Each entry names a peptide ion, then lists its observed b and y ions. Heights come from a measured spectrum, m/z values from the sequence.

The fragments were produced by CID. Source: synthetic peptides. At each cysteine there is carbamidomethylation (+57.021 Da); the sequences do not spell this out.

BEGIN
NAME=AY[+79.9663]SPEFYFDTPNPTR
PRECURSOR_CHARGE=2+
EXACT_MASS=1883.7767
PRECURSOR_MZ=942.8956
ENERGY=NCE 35
mass/charge;RA;assignment
276.167;1.0;y2
315.074;14.0;b2
373.219;21.0;y3
400.698;3.0;y7^2+
402.106;30.0;b3
487.262;7.0;y4
499.159;3.0;b4
555.764;2.0;y9^2+
584.315;92.0;y5
628.201;25.0;b5
629.299;7.0;y10^2+
685.363;100.0;y6
693.820;2.0;y11^2+
742.346;24.0;y12^2+
775.270;44.0;b6
785.862;52.0;y13^2+
800.390;61.0;y7
907.377;16.0;y14^2+
947.458;4.0;y8
1085.402;43.0;b8
1110.521;84.0;y9
1200.429;36.0;b9
1257.590;76.0;y10
1301.476;45.0;b10
1386.632;5.0;y11
1398.529;4.0;b11
1483.685;69.0;y12
1512.572;21.0;b12
1570.717;19.0;y13
1710.672;4.0;b14
END

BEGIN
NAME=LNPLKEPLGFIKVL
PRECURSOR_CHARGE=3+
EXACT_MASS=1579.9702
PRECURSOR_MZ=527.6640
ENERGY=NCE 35
mass/charge;RA;assignment
228.134;13.0;b2
338.723;2.0;y6^2+
453.276;3.0;b8^2+
472.349;2.0;y4
572.360;2.0;y10^2+
611.863;2.0;b11^2+
619.418;1.0;y5
676.439;7.0;y6
677.429;100.0;y12^2+
725.445;2.0;b13^2+
734.450;1.0;y13^2+
END

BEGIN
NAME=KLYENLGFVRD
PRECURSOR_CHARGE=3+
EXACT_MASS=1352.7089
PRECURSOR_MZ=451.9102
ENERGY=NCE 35
mass/charge;RA;assignment
134.045;2.0;y1
195.111;2.0;y3^2+
242.186;2.0;b2
268.645;21.0;y4^2+
290.146;10.0;y2
297.156;31.0;y5^2+
324.671;4.0;b5^2+
353.698;10.0;y6^2+
381.213;45.0;b6^2+
389.214;71.0;y3
405.250;3.0;b3
409.724;66.0;b7^2+
410.719;8.0;y7^2+
475.241;8.0;y8^2+
483.258;18.0;b8^2+
532.792;9.0;b9^2+
534.292;4.0;b4
536.283;55.0;y4
556.772;3.0;y9^2+
593.304;100.0;y5
610.843;16.0;b10^2+
613.314;2.0;y10^2+
648.335;59.0;b5
706.388;1.0;y6
761.419;19.0;b6
818.441;16.0;b7
820.431;2.0;y7
END

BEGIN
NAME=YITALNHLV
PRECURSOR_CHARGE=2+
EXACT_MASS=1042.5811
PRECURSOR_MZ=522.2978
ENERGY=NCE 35
mass/charge;RA;assignment
231.170;1.0;y2
277.155;27.0;b2
333.700;1.0;y6^2+
368.229;3.0;y3
378.202;8.0;b3
384.224;4.0;y7^2+
407.216;3.0;b7^2+
440.766;1.0;y8^2+
449.239;4.0;b4
463.758;14.0;b8^2+
482.272;12.0;y4
562.324;5.0;b5
595.356;14.0;y5
666.393;13.0;y6
767.441;100.0;y7
813.425;4.0;b7
926.509;4.0;b8
END

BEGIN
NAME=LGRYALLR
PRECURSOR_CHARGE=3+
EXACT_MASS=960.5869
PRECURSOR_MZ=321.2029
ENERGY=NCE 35
mass/charge;RA;assignment
175.119;2.0;y1
201.147;3.0;y3^2+
281.161;3.0;b5^2+
288.203;14.0;y2
337.703;2.0;b6^2+
396.248;4.0;y6^2+
401.287;11.0;y3
424.759;100.0;y7^2+
561.314;4.0;b5
END

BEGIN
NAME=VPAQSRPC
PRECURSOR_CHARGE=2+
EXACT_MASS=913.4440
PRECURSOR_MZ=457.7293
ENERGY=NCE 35
mass/charge;RA;assignment
197.128;4.0;b2
268.166;2.0;b3
276.101;6.0;y2
359.669;2.0;y6^2+
396.224;3.0;b4
408.195;100.0;y7^2+
432.202;2.0;y3
519.234;11.0;y4
639.357;5.0;b6
647.293;8.0;y5
718.330;16.0;y6
815.383;3.0;y7
END

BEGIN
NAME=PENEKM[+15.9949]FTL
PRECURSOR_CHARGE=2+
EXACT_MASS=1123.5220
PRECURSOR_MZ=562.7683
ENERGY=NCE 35
mass/charge;RA;assignment
227.103;12.3;b2
233.150;15.8;y2
341.146;10.5;b3
380.218;7.0;y3
446.697;35.1;b7^2+
449.721;7.0;y7^2+
470.188;19.3;b4
497.221;100.0;b8^2+
514.242;7.0;y8^2+
527.253;12.3;y4
598.283;8.8;b5
655.348;14.0;y5
745.319;7.0;b6
784.391;5.3;y6
892.387;22.8;b7
898.434;42.1;y7
993.435;5.3;b8
1027.476;8.8;y8
END

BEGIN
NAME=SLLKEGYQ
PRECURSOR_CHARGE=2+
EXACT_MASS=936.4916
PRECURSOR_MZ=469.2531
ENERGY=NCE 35
mass/charge;RA;assignment
147.076;5.0;y1
201.123;35.0;b2
310.140;4.0;y2
314.207;10.0;b3
314.687;2.0;b6^2+
367.161;2.0;y3
369.195;8.0;y6^2+
425.737;4.0;y7^2+
442.302;4.0;b4
496.204;6.0;y4
571.345;2.0;b5
624.299;28.0;y5
628.366;4.0;b6
737.383;100.0;y6
791.430;16.0;b7
END